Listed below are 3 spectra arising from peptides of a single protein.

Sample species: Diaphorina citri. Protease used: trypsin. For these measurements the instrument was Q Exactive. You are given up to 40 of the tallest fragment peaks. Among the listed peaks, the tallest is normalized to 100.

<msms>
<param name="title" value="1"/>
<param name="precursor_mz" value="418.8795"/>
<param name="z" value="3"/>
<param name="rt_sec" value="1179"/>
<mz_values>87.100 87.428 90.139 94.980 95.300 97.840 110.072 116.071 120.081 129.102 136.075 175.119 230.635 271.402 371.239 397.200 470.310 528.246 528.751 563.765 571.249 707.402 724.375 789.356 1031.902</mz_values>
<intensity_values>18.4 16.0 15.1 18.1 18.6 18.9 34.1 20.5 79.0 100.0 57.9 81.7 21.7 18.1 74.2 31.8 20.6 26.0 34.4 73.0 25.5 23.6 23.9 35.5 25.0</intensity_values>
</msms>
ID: KAFDAFDRER
Confidence in the match: 99%
Peaks accounted for:
* 175.12 = y1
* 230.64 = y3++
* 397.20 = y6++
* 528.25 = y8++
* 563.77 = y9++
* 120.08 = Imm-F
* 528.75 = y8++ iso1

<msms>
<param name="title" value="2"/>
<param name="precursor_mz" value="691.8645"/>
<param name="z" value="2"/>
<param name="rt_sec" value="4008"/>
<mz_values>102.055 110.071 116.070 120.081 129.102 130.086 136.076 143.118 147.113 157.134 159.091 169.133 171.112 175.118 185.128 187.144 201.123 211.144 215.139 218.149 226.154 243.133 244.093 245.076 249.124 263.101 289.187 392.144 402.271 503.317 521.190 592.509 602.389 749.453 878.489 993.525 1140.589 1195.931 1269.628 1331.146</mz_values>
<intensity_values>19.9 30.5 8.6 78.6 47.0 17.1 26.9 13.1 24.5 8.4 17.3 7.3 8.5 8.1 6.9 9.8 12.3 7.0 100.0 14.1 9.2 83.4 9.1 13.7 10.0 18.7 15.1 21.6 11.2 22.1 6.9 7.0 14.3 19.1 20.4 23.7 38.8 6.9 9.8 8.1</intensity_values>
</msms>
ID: LEFDEFVTLAAK
Confidence in the match: 99%
Peaks accounted for:
* 147.11 = y1
* 218.15 = y2
* 289.19 = y3
* 402.27 = y4
* 503.32 = y5
* 602.39 = y6
* 749.45 = y7
* 878.49 = y8
* 993.53 = y9
* 1140.59 = y10
* 1269.63 = y11
* 243.13 = b2
* 129.10 = y1-H2O
* 130.09 = y1-NH3
* 201.12 = y2-NH3
* 215.14 = a2
* 157.13 = LA-CO internal
* 185.13 = LA internal
* 245.08 = DE internal
* 263.10 = FD internal
* 392.14 = EFD internal
* 521.19 = EFDE internal
* 102.06 = Imm-E
* 120.08 = Imm-F

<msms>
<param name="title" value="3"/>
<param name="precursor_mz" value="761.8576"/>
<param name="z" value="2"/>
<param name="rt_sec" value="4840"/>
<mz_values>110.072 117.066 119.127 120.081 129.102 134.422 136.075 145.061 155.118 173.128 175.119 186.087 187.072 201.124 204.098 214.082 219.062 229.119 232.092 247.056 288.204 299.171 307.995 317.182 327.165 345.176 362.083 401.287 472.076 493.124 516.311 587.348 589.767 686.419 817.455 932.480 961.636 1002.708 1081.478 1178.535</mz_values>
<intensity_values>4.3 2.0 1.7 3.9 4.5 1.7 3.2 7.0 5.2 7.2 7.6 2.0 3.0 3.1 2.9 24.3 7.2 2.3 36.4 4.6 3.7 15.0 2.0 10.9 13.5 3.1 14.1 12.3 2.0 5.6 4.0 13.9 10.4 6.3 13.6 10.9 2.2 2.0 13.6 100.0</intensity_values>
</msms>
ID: SGSIPC(mmts)DMVADILR
Confidence in the match: 99%
Peaks accounted for:
* 175.12 = y1
* 288.20 = y2
* 401.29 = y3
* 516.31 = y4
* 587.35 = y5
* 686.42 = y6
* 817.46 = y7
* 932.48 = y8
* 1081.48 = y9
* 1178.54 = y10
* 589.77 = y10++
* 145.06 = b2
* 232.09 = b3
* 345.18 = b4
* 214.08 = b3-H2O
* 327.17 = b4-H2O
* 117.07 = a2
* 204.10 = a3
* 317.18 = a4
* 173.13 = SI-CO internal
* 187.07 = AD internal
* 201.12 = SI internal
* 219.06 = PC(mmts)-CO internal
* 229.12 = DI internal
* 247.06 = PC(mmts) internal
* 362.08 = PC(mmts)D internal
* 493.12 = PC(mmts)DM internal

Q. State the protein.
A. Troponin C-like (LOC103516874, A0A3Q0J911).

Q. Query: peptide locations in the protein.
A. KAFDAFDRER (44-53), SGSIPCDMVADILR (54-67), LEFDEFVTLAAK (93-104).

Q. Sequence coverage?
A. Residue count: 36 covered of 181 total (20%).